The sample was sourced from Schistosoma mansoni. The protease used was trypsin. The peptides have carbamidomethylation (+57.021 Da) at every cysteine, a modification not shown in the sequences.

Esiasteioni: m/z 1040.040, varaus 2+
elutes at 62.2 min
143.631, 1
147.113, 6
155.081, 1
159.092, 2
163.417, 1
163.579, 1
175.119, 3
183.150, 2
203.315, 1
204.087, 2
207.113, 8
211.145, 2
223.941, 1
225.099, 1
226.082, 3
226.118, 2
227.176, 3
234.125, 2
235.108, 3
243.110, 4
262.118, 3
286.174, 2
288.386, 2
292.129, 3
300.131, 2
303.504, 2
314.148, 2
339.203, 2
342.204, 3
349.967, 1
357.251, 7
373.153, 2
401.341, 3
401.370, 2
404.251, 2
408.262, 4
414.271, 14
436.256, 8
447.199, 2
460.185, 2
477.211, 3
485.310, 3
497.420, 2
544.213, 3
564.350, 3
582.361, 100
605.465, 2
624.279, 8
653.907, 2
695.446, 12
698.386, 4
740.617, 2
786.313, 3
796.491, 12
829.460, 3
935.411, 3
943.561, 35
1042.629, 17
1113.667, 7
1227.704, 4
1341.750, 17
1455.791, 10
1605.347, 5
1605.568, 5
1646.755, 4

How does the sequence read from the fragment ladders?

With a charge of 2+, the precursor at m/z 1040.040 amounts to 2078.065 Da as a neutral molecule.

Series: y; read from: C-terminus; start: water plus a proton (19.018):
y1 147.113: +128.095 = K
y3 357.251: +210.138 = maybe L/I + P; order not shown
y4 414.271: +57.020 = G
y5 485.310: +71.039 = A
y6 582.361: +97.051 = P
y7 695.446: +113.085 = L/I
y8 796.491: +101.045 = T
y9 943.561: +147.070 = F
y10 1042.629: +99.068 = V
y11 1113.667: +71.038 = A
y12 1227.704: +114.037 = N
y? 1341.750: +114.046 = possibly N, or G + G
y? 1455.791: +114.041 = N
MH+ minus the last y ion: 623.28 = a stretch of undetermined residues

b ladder, starting at 1.007 for a proton, read from the N-terminus:
b2 235.108: +234.101 = maybe A + Y, or F + S, or H + P; order not shown
b4 477.211: +242.103 = maybe N + Q; order not shown
b5 624.279: +147.068 = F

So far the sequence reads {234.101}{242.103}FN{114.046}NAVFTLPAG{210.138}K, with masses in place of the unread parts. L is written for L/I.

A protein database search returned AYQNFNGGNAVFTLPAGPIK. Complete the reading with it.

AY accounts for the 234.101 gap (calc. 234.100).
QN accounts for the 242.103 gap (calc. 242.102).
GG accounts for the 114.046 gap (calc. 114.043).
PI accounts for the 210.138 gap (calc. 210.137).
The whole peptide comes to 2078.059 Da, against 2078.065 measured.

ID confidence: 99%
Fragment assignments: y1 (147.113) | int(GP) (155.081) | int(LP-CO) (183.150) | a2 (207.113) | int(LP) (211.145) | int(PAG) (226.118) | int(NF-CO) (234.125) | b2 (235.108) | int(QN) (243.110) | int(NF) (262.118) | int(YQ) (292.129) | int(GGNA) (300.131) | int(LPAG) (339.203) | y3 (357.251) | y4 (414.271) | int(PAGPI) (436.256) | b4-NH3 (460.185) | b4 (477.211) | y5 (485.310) | y6 (582.361) | b5 (624.279) | y7 (695.446) | y8 (796.491) | y9 (943.561) | y10 (1042.629) | y11 (1113.667) | y12 (1227.704) | y14 (1341.750) | y15 (1455.791)